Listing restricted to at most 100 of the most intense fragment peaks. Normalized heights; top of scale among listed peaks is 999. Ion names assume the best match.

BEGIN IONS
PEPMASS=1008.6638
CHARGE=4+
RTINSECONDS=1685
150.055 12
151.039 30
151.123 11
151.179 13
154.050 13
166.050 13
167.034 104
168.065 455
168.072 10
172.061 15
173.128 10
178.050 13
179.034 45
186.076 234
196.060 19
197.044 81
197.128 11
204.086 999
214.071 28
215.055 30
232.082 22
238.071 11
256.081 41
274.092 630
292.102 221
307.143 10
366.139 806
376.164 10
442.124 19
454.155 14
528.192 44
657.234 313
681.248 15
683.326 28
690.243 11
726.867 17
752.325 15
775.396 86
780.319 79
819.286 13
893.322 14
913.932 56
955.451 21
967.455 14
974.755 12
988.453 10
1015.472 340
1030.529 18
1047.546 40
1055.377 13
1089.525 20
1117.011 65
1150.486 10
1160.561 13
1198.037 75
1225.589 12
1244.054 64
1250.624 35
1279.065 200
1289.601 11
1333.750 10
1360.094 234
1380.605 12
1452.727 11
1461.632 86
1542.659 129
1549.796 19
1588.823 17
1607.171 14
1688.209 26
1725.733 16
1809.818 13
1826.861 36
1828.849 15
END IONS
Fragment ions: y13 at 1452.727, y13 2+ at 726.867, y14 +P at 1549.796, y14 2+ at 775.396, HexNAc-2H2O at 168.065, HexNAc-H2O at 186.076, HexNAc at 204.086, NeuAc-H2O at 274.092, NeuAc at 292.102, HexHexNAc at 366.139, Hex2HexNAc at 528.192, HexHexNAcNeuAc at 657.234, Y1+Fuc 2+ at 1015.472, Y2+Fuc 2+ at 1117.011, int. VP at 197.128
Best match: MPAMVPGWNHGN(+2350.83)ITR (confidence 90%)
PTMs: an N-glycan of composition HexNAc4Hex5Fuc1NeuAc2 on N12
Molecular formula: C163H259N29O84S2
Calculated monoisotopic mass: 4030.6328 Da
Matched intensity: 68%
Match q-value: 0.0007

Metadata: The protease used was trypsin. Tandem mass spectra were obtained by HCD.